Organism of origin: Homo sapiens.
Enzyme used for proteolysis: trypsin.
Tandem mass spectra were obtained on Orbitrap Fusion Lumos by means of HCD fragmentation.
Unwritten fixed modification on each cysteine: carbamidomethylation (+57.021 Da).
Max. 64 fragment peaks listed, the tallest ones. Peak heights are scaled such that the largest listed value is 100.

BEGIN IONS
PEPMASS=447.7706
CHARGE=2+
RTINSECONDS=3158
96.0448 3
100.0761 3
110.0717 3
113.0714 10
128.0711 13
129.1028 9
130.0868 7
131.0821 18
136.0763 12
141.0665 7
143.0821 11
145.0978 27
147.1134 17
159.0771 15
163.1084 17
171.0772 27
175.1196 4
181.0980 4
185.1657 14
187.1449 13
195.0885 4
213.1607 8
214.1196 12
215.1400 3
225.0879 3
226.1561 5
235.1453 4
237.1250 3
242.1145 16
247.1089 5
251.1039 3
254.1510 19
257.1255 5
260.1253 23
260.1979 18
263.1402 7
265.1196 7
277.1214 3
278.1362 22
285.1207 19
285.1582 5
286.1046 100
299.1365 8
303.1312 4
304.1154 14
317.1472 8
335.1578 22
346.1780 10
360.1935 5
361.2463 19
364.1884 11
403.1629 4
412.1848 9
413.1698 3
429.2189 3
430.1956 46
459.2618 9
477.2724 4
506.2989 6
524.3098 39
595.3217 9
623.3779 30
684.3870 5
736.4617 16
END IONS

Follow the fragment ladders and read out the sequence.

In neutral form, the 2+ precursor at m/z 447.7706 has a mass of 893.527 Da.

y series, reading in from the C-terminus, initial value water plus a proton (19.018):
y1 147.1134: +128.0956 = K
y2 260.1979: +113.0845 = L/I
y3 361.2463: +101.0484 = T
y4 524.3098: +163.0635 = Y
y5 623.3779: +99.0681 = V
y6 736.4617: +113.0838 = L/I
Going from the last y ion to the whole peptide (MH+): 158.07 = perhaps A + S, or G + T (order unknown)

What the steps support is <158.07>LVYTLK; they leave the rest open. Each L may be isoleucine.

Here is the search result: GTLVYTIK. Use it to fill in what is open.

158.07 Da is GT, whose residues add up to 158.069.
Its calculated mass is 893.522 Da, and the precursor gives 893.527.

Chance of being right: 0.99
Annotated peaks:
- y4, 524.3098
- y5, 623.3779
- y3, 361.2463
- b3-H2O, 254.1510
- a2, 131.0821
- y2, 260.1979
- y1, 147.1134
- y6, 736.4617
- b2, 159.0771
- Y immonium, 136.0763
- internal VYT, 364.1884
- internal VYT-H2O, 346.1780
- y1-H2O, 129.1028
- y1-NH3, 130.0868
- b2-H2O, 141.0665
- y4-H2O, 506.2989
- internal TLVY, 477.2724